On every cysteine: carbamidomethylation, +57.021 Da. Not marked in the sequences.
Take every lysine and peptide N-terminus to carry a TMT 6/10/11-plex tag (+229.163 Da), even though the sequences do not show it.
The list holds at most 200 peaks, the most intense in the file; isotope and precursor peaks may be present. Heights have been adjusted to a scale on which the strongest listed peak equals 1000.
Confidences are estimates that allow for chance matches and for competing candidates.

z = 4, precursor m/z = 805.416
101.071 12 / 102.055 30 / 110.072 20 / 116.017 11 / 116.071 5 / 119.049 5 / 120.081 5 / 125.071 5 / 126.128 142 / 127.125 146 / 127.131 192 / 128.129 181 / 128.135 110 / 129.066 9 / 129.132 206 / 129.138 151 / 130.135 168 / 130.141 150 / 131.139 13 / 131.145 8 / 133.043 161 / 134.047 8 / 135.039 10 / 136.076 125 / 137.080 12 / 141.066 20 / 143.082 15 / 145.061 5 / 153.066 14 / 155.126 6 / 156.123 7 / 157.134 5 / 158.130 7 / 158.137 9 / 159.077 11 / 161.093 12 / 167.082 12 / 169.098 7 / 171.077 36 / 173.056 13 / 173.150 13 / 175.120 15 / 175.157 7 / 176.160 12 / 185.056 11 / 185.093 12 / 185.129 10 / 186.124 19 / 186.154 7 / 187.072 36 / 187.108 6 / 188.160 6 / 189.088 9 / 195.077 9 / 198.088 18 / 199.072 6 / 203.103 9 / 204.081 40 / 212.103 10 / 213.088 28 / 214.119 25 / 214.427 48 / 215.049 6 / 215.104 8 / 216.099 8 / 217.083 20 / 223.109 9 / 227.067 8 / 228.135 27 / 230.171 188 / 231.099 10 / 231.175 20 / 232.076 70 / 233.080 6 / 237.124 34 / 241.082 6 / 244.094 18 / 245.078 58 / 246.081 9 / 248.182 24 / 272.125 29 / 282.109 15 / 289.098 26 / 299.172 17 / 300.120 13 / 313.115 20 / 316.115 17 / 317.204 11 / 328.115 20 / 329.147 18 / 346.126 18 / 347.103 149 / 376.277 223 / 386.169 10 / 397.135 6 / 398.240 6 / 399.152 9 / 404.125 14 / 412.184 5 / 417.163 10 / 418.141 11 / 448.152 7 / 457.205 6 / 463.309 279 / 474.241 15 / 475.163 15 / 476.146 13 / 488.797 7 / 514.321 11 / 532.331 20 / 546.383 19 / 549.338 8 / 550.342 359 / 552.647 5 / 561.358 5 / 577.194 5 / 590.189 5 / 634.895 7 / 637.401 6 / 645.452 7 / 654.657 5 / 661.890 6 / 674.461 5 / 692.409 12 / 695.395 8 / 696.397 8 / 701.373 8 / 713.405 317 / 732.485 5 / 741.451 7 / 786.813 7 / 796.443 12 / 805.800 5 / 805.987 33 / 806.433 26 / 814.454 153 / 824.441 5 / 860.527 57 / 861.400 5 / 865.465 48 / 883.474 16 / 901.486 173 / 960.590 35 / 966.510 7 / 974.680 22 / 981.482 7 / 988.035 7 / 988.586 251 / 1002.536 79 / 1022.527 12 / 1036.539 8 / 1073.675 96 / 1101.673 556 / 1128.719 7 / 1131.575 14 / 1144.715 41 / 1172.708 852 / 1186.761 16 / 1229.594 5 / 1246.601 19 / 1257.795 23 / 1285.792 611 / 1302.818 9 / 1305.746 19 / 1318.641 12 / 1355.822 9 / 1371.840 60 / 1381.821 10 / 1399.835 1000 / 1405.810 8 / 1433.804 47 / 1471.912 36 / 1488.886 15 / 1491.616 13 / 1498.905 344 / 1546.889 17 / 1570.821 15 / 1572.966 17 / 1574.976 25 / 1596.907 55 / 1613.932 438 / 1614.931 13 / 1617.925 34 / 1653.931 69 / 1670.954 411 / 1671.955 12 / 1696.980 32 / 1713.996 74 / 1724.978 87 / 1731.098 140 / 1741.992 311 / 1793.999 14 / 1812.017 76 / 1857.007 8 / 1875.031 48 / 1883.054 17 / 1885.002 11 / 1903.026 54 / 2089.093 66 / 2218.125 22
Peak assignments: 101.071 imm(Q), 102.055 imm(E), 126.128 tag reporter, 127.125 tag reporter, 127.131 tag reporter, 128.129 tag reporter, 128.135 tag reporter, 129.066 int. GA, 129.132 tag reporter, 129.138 tag reporter, 130.135 tag reporter, 130.141 tag reporter, 131.139 tag reporter, 131.145 tag reporter, 133.043 imm(C(cam)), 134.047 imm(C(cam)) 13C, 136.076 imm(Y), 137.080 imm(Y) 13C, 145.061 int. DG-CO, 157.134 int. IA-CO, 159.077 int. GE-CO, 161.093 int. TS-CO, 171.077 int. TS-H2O, 173.056 int. DG, 185.129 int. IA, 186.124 int. NV-CO, 187.072 int. GE, 187.108 int. VD-CO, 189.088 int. TS, 203.103 int. ET-CO, 204.081 int. AC-CO, 213.088 int. ET-H2O, 214.119 int. NV, 215.104 int. VD, 217.083 int. DE-CO, 227.067 int. DE-H2O, 228.135 int. LN, 230.171 intact tag, 231.099 int. ET, 231.175 intact tag 13C, 232.076 int. AC, 233.080 int. AC 13C, 244.094 int. DGA, 245.078 int. DE, 246.081 int. DE 13C, 272.125 int. VDG, 289.098 int. GAC, 299.172 int. ALN, 316.115 int. ADE, 317.204 b1, 328.115 int. DET-H2O, 329.147 int. NVD, 346.126 int. DET, 347.103 int. CAD, 376.277 y1, 386.169 int. NVDG, 398.240 int. ALNV, 404.125 int. DGAC, 417.163 int. ADET, 418.141 int. ACAD, 463.309 y2, 476.146 int. CADE, 532.331 y3-H2O, 550.342 y3, 674.461 b2, 695.395 y4-H2O, 713.405 y4, 796.443 y5-H2O, 814.454 y5, 860.527 b4, 883.474 y6-H2O, 901.486 y6, 960.590 a5, 988.586 b5, 1002.536 y7, 1073.675 a6, 1101.673 b6, 1131.575 y8, 1144.715 a7, 1172.708 b7, 1246.601 y9, 1257.795 a8, 1285.792 b8, 1371.840 a9, 1381.821 b9-H2O, 1399.835 b9, 1498.905 b10, 1596.907 b11-NH3, 1613.932 b11, 1614.931 b11 13C, 1653.931 b12-NH3, 1670.954 b12, 1671.955 b12 13C, 1713.996 a13, 1724.978 b13-NH3, 1741.992 b13, 1885.002 b14-NH3
Top hit: SKGEQIALNVDGACADETSTYSSK
Confidence in the match: 99%
Other contenders: n/a
PTMs: only the fixed ones
Molecular formula: C127[13C]12H227N32[15N]3O49S
Explained intensity: 86%
Backbone bonds with an ion: 21 of 23
Source protein: DNA-directed RNA polymerase III subunit RPC5 (POLR3E, Q9NVU0)
Taxon: Homo sapiens
Measured neutral mass: 3217.635 Da
Residues whose order the peaks leave open: G3-E4, C14-A15

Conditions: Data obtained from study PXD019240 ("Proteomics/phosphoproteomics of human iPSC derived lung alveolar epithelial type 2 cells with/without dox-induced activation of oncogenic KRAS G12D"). The sample was obtained from Homo sapiens. Conditions of this sample: strain: iPSC line with NKX2-1 GFP and SFTPC tdTomato reporters; material: iPSC-derived alveolar epithelial type 2 cells; genotype: doxycycline-inducible KRAS G12D in AAVS1; extract: whole proteome; tmt mix: doxycycline vs vehicle. The protease used was trypsin. Instrument for these spectra: Q Exactive HF-X. Note that fragments of known charge are reported as if singly charged.